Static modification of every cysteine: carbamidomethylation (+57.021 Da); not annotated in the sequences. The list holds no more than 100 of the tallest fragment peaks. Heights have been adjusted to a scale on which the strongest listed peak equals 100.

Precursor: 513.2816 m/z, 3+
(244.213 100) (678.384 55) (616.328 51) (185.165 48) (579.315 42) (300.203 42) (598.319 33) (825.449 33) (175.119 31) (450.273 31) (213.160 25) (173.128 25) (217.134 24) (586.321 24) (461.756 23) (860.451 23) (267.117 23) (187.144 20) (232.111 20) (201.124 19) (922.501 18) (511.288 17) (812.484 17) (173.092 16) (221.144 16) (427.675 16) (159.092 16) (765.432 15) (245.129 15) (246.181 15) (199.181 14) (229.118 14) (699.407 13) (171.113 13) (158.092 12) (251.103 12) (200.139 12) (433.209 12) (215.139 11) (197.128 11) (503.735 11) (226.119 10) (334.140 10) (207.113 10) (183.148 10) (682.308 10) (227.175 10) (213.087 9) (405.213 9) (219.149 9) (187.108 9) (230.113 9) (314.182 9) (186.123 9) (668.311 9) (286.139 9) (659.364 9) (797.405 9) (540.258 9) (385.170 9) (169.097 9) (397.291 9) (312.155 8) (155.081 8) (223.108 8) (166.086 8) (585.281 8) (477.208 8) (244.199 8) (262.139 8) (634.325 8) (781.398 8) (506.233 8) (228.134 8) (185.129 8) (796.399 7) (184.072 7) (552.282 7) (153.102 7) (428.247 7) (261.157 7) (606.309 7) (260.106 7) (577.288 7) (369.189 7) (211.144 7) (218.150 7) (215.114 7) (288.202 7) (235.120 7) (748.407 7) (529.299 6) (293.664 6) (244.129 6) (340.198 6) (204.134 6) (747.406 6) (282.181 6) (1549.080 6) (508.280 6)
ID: KAVETSPFVEGFVK 0.99
Chemical formula: C72H112N16O21
Calculated mass: 1536.8188 Da
Explained intensity: 29%
Cleavages seen: 10 of 13
Precursor neutral mass: 1536.823 Da
Fragment matches: y2 (246.18), y3²⁺ (197.13), y4 (450.27), y5 (579.32), y6 (678.38), y7 (825.45), y8 (922.50), y8²⁺ (461.76), b2 (200.14), b4 (428.25), b5 (529.30), b6 (616.33), b8 (860.45), b3-NH3 (282.18), b5-H2O (511.29), b6-H2O (598.32), internal TSP (286.14), internal EGF (334.14), internal TSPF (433.21)

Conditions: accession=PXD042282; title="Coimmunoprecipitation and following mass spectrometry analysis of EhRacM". Organism of origin: Entamoeba histolytica HM-1:IMSS. Conditions of this sample: strain: HM-1:IMSS; material: trophozoites; genotype: HA-EhRacM overexpression; treatment: DSP crosslinking; medium: BIS medium; extract: anti-HA co-immunoprecipitation eluate. The proteins had been digested by trypsin. The mass spectrometer used for acquisition was Orbitrap Fusion Lumos.